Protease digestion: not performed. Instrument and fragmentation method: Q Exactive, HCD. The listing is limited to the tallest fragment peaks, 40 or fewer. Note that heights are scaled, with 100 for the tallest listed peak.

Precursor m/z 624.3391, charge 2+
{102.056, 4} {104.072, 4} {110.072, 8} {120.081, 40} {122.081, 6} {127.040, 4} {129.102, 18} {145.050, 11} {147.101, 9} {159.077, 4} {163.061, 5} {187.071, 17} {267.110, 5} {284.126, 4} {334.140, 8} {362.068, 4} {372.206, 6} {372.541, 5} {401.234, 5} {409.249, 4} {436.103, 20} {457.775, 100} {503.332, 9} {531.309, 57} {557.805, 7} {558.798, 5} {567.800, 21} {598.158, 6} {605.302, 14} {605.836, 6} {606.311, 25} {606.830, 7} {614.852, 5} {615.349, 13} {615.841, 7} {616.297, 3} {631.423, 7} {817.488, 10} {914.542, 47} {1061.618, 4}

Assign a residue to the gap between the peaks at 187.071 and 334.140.
Measured gap 147.069 versus residue mass 147.068: a match to phenylalanine (F).

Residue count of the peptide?
The peptide has 11 residues.

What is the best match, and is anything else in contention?
GEFPGEKSKRL
Assignment confidence: almost certain
Other candidates: -

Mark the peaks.
y4 = 503.33 | y5 = 631.42 | y7 = 817.49 | y7++ = 409.25 | y8 = 914.54 | y8++ = 457.78 | y9 = 1061.62 | y9++ = 531.31 | b2 = 187.07 | b3 = 334.14 | b10++ = 558.80 | a2 = 159.08 | PGE internal = 284.13 | imm(E) = 102.06 | imm(F) = 120.08

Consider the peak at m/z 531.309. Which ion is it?
m/z: 531.309 | Ion: y9++ | Description: the last 9 residues (FPGEKSKRL), charge 2+

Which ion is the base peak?
The ion y8++ gives the peak at m/z 457.775; it corresponds to the last 8 residues (PGEKSKRL), charge 2+.

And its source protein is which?
General transcription factor 3C polypeptide 1 (GTF3C1, Q12789), residues 1234 to 1244.